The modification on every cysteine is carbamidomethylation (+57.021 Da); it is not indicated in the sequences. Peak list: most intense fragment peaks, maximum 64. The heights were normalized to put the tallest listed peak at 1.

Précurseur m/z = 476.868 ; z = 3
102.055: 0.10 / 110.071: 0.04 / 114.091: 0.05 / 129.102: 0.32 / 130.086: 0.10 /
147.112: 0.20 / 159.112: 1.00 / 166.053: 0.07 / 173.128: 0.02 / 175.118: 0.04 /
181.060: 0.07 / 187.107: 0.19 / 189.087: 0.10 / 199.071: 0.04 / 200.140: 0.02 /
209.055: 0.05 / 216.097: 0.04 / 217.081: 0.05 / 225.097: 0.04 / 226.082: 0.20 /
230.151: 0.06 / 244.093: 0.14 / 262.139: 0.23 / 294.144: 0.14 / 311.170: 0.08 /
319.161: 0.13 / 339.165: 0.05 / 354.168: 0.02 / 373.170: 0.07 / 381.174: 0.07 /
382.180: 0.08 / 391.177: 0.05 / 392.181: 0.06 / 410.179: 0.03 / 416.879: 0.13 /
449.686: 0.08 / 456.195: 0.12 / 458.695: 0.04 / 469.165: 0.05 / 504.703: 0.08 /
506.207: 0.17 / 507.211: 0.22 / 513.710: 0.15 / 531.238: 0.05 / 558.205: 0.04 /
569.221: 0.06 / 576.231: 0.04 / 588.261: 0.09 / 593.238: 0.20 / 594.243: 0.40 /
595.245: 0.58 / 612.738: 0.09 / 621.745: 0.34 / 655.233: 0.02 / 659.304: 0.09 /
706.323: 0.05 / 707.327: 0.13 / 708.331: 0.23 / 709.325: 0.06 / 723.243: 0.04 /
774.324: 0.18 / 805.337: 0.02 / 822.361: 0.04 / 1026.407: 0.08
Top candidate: SVSEN(+0.98)HDAGPDGDK - high
Calculated monoisotopic mass: 1427.5801 Da | Explained intensity: 51% | Bond coverage: 10 of 13 | Source protein: Band 4.1-like protein 1 (EPB41L1, Q9H4G0) | Location: 441-454 | Precursor neutral mass: 1427.582 Da
Labelled peaks:
102.055  immonium E
110.071  immonium H
129.102  y1-H2O
130.086  y1-NH3
147.112  y1
159.112  a2
187.107  b2
189.087  int(SE-CO)
199.071  int(SE-H2O)
217.081  int(SE)
244.093  int(DAG)
262.139  y2
319.161  y3
456.195  y9²⁺
469.165  int(SEN(+0.98)H)
504.703  y10-H2O²⁺
513.710  y10²⁺
531.238  y5
569.221  y11-H2O²⁺
588.261  y6
612.738  y12-H2O²⁺
621.745  y12²⁺
659.304  y7
774.324  y8
1026.407  y10

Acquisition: In terms of species, the sample is from Homo sapiens. Fragmentation method: HCD.